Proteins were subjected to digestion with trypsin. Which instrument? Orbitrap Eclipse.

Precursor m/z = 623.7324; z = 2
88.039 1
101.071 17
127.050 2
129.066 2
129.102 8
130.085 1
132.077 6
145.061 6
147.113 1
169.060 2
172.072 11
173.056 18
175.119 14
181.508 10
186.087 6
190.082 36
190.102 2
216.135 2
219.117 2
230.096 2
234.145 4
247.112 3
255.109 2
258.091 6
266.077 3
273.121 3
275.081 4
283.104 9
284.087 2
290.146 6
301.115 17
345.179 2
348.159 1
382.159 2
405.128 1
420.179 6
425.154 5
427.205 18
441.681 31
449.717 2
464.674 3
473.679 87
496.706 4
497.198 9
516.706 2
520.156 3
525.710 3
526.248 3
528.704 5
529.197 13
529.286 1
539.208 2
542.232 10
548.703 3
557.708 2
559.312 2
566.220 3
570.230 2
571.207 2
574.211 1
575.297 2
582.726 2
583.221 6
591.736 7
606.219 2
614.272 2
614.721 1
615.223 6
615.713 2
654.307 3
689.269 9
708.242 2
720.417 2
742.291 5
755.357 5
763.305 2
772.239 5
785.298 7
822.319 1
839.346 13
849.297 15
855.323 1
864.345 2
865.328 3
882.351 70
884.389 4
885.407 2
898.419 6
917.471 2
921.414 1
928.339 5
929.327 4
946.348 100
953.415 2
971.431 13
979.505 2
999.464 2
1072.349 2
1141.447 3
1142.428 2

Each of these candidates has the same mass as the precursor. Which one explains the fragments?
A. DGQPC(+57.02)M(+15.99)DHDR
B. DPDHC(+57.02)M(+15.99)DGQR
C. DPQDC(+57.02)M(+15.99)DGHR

DGQPC(+57.02)M(+15.99)DHDR, choice A. Series b and y, matched ions: 13 for A, 4 for B and 3 for C.

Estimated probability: 99%
Labelled peaks: 88.039 is a1, 101.071 is imm Q, 145.061 is a2, 173.056 is b2, 175.119 is y1, 186.087 is internal-GQ, 230.096 is internal-PC(+57.02)-CO, 258.091 is internal-PC(+57.02), 273.121 is a3, 283.104 is b3-H2O, 284.087 is b3-NH3, 290.146 is y2, 301.115 is b3, 405.128 is internal-PC(+57.02)M(+15.99), 425.154 is y6 2+, 427.205 is y3, 441.681 is y7-CH4SO 2+, 464.674 is y7-H2O 2+, 473.679 is y7 2+, 520.156 is internal-PC(+57.02)M(+15.99)D, 528.704 is y8-H2O 2+, 529.197 is y8-NH3 2+, 542.232 is y4, 557.708 is y9-NH3 2+, 566.220 is y9 2+, 591.736 is prec-CH4SO 2+, 614.721 is prec-H2O 2+, 615.223 is prec-NH3 2+, 689.269 is y5, 772.239 is internal-PC(+57.02)M(+15.99)DHD, 785.298 is y6-CH4SO, 849.297 is y6, 882.351 is y7-CH4SO, 928.339 is y7-H2O, 929.327 is y7-NH3, 946.348 is y7, 1072.349 is b9